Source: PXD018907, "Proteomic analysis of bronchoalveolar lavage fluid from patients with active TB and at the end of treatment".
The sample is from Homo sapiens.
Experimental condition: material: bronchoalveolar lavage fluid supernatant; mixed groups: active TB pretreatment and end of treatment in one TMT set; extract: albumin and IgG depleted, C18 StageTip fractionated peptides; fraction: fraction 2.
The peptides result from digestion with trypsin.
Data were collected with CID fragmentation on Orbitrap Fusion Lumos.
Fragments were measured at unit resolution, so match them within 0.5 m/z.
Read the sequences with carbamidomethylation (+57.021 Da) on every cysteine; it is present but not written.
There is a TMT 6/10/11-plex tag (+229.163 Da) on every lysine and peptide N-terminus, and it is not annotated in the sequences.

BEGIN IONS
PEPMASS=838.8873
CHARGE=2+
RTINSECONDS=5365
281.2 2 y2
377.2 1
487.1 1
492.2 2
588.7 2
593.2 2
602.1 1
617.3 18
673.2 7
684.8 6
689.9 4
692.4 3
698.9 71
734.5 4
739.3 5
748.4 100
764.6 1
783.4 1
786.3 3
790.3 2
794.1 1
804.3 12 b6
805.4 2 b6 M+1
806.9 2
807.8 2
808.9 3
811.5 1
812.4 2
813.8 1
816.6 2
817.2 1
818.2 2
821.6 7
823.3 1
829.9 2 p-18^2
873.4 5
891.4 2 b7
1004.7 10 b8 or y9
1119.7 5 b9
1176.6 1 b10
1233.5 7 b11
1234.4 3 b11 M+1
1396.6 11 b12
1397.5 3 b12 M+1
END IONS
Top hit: GEADAMSLDGGYVY (confidence 99%)
PTMs: only the fixed ones
Molecular formula: C70[13C]4H110N15[15N]O26S
Mass error: -0.1 ppm
Explained intensity: 19%
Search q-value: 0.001
Organism: Homo sapiens
Precursor neutral mass: 1675.760 Da
Peptide ends: one end was not made by the enzyme
Order taken from the database: G1-M6, L8-D9, V13-Y14